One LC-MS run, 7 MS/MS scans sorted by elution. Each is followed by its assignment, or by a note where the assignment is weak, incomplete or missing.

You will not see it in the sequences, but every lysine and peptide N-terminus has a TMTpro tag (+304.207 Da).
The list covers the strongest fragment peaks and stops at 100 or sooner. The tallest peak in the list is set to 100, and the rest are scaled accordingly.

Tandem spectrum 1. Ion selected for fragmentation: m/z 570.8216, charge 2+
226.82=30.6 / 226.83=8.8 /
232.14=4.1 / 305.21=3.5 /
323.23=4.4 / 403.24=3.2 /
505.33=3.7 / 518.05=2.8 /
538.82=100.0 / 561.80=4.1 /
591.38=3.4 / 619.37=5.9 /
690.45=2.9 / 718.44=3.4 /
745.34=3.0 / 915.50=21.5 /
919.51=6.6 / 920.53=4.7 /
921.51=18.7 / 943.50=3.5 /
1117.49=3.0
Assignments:
| m/z | ion |
|---|---|
| 505.33 | b2 |
| 619.37 | b3 |
| 718.44 | b4 |
| 591.38 | a3 |
| 690.45 | a4 |
| 538.82 | precursor-CH4SO^2 |
| 305.21 | tag ion |
Proposed sequence: SINVTM[Oxidation]R [good, 90%]
PTMs: oxidation on M6 | Bond coverage: 3 of 6 | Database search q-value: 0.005 | Residues the ladder does not order: S1-I2, T5-R7

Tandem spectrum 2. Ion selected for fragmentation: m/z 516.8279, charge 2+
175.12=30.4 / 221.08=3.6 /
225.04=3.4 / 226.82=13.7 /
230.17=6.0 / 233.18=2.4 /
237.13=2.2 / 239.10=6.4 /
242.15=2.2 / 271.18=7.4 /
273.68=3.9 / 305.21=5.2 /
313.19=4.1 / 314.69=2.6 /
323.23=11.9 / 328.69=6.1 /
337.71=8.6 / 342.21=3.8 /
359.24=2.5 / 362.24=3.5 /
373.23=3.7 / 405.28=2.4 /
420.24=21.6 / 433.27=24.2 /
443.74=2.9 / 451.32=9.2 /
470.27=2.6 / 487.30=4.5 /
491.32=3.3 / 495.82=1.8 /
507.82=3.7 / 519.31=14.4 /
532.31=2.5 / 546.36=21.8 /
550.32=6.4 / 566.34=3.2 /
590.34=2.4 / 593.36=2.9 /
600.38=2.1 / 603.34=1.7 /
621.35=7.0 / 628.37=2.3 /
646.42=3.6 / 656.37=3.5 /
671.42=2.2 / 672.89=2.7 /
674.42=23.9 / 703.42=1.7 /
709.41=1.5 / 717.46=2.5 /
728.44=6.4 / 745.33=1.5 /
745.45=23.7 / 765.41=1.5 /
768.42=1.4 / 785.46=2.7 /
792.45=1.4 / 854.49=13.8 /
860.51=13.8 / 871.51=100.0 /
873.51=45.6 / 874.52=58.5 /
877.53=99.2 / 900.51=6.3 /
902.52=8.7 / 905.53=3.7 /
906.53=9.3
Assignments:
| m/z | ion |
|---|---|
| 175.12 | y1 |
| 359.24 | y3 |
| 487.30 | y4 |
| 600.38 | y5 |
| 671.42 | y6 |
| 362.24 | b1 |
| 433.27 | b2 |
| 546.36 | b3 |
| 674.42 | b4 |
| 745.45 | b5 |
| 271.18 | y2-NH3 |
| 342.21 | y3-NH3 |
| 470.27 | y4-NH3 |
| 405.28 | a2 |
| 646.42 | a4 |
| 717.46 | a5 |
| 507.82 | precursor-H2O^2 |
| 313.19 | AIQ internal |
| 305.21 | tag ion |
Proposed sequence: GAIQALR [good, 95%]
PTMs: only the fixed ones | Bond coverage: 6 of 6 | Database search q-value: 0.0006 | Residues the ladder does not order: none

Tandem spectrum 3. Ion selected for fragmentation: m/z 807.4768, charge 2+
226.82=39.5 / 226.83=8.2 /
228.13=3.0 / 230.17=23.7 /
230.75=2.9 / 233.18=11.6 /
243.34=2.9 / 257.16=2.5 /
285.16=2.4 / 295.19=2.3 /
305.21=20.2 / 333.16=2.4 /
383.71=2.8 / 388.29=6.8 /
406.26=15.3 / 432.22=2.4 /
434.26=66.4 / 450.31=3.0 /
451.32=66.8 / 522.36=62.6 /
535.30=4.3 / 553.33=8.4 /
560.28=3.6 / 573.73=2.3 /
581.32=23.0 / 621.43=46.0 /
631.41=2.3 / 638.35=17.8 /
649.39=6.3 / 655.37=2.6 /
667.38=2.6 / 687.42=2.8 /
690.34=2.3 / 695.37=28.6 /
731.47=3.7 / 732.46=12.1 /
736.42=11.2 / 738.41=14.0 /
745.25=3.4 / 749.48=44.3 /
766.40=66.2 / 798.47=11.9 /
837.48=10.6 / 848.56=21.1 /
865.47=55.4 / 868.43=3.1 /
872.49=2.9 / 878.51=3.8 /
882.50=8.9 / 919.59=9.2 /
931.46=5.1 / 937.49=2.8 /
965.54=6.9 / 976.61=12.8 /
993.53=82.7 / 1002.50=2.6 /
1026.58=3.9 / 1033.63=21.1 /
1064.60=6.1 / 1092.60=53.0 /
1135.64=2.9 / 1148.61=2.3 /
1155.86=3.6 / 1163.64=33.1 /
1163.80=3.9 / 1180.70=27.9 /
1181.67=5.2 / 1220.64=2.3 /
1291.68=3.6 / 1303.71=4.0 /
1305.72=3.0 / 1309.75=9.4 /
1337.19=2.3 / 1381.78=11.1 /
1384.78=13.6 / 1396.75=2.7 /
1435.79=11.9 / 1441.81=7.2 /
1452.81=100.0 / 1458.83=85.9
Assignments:
| m/z | ion |
|---|---|
| 451.32 | y1 |
| 522.36 | y2 |
| 621.43 | y3 |
| 749.48 | y4 |
| 848.56 | y5 |
| 919.59 | y6 |
| 976.61 | y7 |
| 1033.63 | y8 |
| 1180.70 | y9 |
| 434.26 | b1 |
| 581.32 | b2 |
| 638.35 | b3 |
| 695.37 | b4 |
| 766.40 | b5 |
| 865.47 | b6 |
| 993.53 | b7 |
| 1092.60 | b8 |
| 1163.64 | b9 |
| 731.47 | y4-H2O |
| 732.46 | y4-NH3 |
| 406.26 | a1 |
| 553.33 | a2 |
| 738.41 | a5 |
| 837.48 | a6 |
| 965.54 | a7 |
| 1064.60 | a8 |
| 1135.64 | a9 |
| 798.47 | precursor-H2O^2 |
| 228.13 | VQ internal |
| 285.16 | GGAV internal |
| 333.16 | FGGA internal |
| 305.21 | tag ion |
Proposed sequence: EFGGAVQVAK [firm, 99%]
PTMs: only the fixed ones | Bond coverage: 9 of 9 | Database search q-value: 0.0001 | Residues the ladder does not order: none

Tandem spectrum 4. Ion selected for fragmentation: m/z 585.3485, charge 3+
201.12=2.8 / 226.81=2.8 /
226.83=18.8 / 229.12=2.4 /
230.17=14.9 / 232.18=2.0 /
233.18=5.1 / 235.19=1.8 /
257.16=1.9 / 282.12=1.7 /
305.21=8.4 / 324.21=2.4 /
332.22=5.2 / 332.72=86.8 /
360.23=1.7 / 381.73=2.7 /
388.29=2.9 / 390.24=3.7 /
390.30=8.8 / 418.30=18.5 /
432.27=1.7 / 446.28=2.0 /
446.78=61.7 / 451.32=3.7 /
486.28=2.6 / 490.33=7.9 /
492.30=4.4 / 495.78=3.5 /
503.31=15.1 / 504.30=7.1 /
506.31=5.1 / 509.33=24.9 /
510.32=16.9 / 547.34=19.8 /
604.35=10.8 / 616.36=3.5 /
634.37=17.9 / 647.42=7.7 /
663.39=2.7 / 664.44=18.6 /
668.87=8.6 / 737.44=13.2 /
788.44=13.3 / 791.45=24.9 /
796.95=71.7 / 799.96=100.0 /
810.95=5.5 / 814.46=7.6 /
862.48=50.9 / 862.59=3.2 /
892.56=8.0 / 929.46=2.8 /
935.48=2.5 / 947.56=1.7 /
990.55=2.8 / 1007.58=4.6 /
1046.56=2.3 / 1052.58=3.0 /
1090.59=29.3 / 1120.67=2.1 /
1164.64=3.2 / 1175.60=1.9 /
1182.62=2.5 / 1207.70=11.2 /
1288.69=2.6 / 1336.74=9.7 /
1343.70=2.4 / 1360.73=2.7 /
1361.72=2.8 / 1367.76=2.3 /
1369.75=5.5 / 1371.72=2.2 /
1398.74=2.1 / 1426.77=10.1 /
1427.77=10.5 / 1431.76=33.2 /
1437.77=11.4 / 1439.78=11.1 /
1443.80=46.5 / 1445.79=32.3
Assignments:
| m/z | ion |
|---|---|
| 664.44 | y3 |
| 332.72 | y3^2 |
| 390.24 | y4^2 |
| 892.56 | y5 |
| 446.78 | y5^2 |
| 1007.58 | y6 |
| 1120.67 | y7 |
| 1207.70 | y8 |
| 604.35 | y8^2 |
| 1336.74 | y9 |
| 668.87 | y9^2 |
| 418.30 | b1 |
| 547.34 | b2 |
| 634.37 | b3 |
| 862.48 | b5 |
| 1090.59 | b7 |
| 647.42 | y3-NH3 |
| 324.21 | y3-NH3^2 |
| 381.73 | y4-NH3^2 |
| 990.55 | y6-NH3 |
| 495.78 | y6-NH3^2 |
| 616.36 | b3-H2O |
| 390.30 | a1 |
| 201.12 | SL internal |
| 229.12 | LD internal |
| 490.33 | GK internal |
| 305.21 | tag ion |
Proposed sequence: LESLDLDGKR [firm, 99%]
PTMs: only the fixed ones | Bond coverage: 7 of 9 | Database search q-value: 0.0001 | Residues the ladder does not order: G8-R10

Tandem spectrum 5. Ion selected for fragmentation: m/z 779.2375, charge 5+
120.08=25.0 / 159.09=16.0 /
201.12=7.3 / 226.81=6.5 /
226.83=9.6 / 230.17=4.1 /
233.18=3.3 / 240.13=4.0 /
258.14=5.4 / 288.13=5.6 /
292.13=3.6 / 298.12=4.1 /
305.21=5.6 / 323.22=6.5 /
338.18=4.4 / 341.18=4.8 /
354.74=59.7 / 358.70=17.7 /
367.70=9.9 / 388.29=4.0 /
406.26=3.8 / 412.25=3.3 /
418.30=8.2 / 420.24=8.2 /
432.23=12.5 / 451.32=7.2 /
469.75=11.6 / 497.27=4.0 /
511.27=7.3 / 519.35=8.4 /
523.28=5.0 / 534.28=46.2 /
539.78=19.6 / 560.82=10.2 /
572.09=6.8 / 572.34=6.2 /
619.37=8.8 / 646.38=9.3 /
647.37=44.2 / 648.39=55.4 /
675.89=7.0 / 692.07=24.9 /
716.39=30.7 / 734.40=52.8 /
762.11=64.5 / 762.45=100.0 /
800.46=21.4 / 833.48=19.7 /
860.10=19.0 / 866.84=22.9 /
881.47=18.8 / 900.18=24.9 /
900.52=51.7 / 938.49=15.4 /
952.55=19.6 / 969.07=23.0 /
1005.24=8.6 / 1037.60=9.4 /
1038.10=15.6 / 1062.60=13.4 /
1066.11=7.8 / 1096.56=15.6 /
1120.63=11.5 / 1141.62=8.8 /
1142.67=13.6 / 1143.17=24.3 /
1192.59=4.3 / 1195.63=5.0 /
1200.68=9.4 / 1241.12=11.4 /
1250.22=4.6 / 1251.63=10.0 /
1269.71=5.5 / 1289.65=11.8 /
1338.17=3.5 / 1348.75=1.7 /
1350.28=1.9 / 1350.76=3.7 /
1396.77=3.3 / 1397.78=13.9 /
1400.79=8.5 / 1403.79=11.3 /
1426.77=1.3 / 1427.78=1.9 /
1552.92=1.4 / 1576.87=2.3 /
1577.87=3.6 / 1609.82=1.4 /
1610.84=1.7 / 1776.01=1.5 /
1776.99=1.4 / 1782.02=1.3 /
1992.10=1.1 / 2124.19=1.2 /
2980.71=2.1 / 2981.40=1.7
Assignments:
| m/z | ion |
|---|---|
| 451.32 | y1 |
| 354.74 | y3^2 |
| 412.25 | y4^2 |
| 420.24 | b1 |
| 534.28 | b2 |
| 647.37 | b3 |
| 734.40 | b4 |
| 881.47 | b5 |
| 938.49 | b6 |
| 1096.56 | b8 |
| 1195.63 | b9 |
| 716.39 | b4-H2O |
| 619.37 | a3 |
| 240.13 | TGV-H2O internal |
| 258.14 | TGV internal |
| 292.13 | SFG internal |
| 120.08 | imm F |
| 305.21 | tag ion |
Proposed sequence: DNISFGTGVTVVDPLHGDIVKPAQDTRK [good, 90%]
PTMs: only the fixed ones | Bond coverage: 11 of 27 | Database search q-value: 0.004 | Residues the ladder does not order: T7-G8, T10-Q24, T26-R27

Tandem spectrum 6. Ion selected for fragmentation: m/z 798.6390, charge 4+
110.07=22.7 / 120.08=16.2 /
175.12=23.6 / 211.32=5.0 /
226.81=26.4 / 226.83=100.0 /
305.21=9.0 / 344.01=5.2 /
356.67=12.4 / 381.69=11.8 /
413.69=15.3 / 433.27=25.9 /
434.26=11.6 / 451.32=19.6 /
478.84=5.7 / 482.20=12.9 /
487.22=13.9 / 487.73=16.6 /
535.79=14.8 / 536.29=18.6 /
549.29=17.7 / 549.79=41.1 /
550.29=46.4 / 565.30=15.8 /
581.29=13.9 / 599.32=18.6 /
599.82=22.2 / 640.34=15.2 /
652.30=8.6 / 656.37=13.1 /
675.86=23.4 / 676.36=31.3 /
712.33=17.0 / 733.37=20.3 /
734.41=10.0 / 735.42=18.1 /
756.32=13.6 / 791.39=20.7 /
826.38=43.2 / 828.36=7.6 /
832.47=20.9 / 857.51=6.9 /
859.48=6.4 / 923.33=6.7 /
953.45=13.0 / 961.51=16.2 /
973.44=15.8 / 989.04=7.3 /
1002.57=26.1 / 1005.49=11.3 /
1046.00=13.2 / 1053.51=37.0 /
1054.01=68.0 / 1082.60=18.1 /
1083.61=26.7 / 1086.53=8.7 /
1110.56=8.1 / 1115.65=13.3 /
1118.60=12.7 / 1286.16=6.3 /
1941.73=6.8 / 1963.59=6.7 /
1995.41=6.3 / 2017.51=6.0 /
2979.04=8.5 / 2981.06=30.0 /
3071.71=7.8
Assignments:
| m/z | ion |
|---|---|
| 175.12 | y1 |
| 640.34 | y11^2 |
| 675.86 | y12^2 |
| 733.37 | y13^2 |
| 1053.51 | y19^2 |
| 434.26 | b1 |
| 565.30 | b2 |
| 712.33 | b3 |
| 826.38 | b4 |
| 973.44 | b5 |
| 1086.53 | b6 |
| 953.45 | y8-NH3 |
| 487.22 | TNDR internal |
| 120.08 | imm F |
| 305.21 | tag ion |
| 676.36 | y12^2 isotope |
| 1054.01 | y19^2 isotope |
Proposed sequence: EMM[Oxidation]NFLPSNNLDDAPVLPTNDRPDR [tentative, 50%]; else EM[Oxidation]MNFLPSNNLDDAPVLPTNDRPDR [speculative, 35%]
The doubt is over which residue is modified.

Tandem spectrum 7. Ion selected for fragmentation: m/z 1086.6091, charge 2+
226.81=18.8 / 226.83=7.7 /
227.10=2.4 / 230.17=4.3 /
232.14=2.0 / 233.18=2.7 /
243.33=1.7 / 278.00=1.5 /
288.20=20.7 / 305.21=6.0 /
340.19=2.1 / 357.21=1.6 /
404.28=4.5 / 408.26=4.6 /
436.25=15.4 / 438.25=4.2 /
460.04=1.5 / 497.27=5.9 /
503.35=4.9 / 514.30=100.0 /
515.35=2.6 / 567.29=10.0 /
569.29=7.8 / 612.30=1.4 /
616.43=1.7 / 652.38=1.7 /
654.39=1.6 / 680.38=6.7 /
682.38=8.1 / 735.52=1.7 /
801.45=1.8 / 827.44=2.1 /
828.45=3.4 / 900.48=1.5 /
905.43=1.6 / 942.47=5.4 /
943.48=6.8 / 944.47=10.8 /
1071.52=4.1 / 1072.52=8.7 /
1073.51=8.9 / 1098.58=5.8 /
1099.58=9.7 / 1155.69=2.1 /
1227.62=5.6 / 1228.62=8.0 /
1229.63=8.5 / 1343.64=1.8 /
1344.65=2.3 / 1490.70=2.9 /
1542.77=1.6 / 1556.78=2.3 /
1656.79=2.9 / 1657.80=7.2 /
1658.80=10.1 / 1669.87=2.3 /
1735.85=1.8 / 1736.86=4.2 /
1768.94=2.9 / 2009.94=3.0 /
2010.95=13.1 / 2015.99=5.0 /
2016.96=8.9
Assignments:
| m/z | ion |
|---|---|
| 232.14 | y2 |
| 1556.78 | y15 |
| 1669.87 | y16 |
| 1768.94 | y17 |
| 404.28 | b1 |
| 503.35 | b2 |
| 616.43 | b3 |
| 305.21 | tag ion |
Proposed sequence: VVLGSEVSPIANIIEDGR [tentative, 60%]; else another sequence or form [tentative, 40%]
Looks chimeric with: MMLFDEPTSALDPELR, charge 2, m/z 1085.05; its peaks: y2 288.20, y4 514.30, b2 567.29, b3 680.38, b4 827.44, b5 942.47, y10 1098.58, y11 1227.62

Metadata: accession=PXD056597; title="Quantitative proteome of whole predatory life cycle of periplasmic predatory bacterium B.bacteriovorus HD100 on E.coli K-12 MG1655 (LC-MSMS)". The sample comes from Bdellovibrio bacteriovorus HD100. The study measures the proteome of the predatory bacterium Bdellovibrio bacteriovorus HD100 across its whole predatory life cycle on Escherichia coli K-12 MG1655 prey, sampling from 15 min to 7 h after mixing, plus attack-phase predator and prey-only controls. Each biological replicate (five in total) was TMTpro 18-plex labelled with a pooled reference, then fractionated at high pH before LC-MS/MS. Recorded for this sample: strain: HD100 and K-12 MG1655; material: cell pellet; genotype: wild type; medium: Ca/HEPES buffer. Proteolysis: trypsin. Which instrument? Orbitrap Fusion Lumos.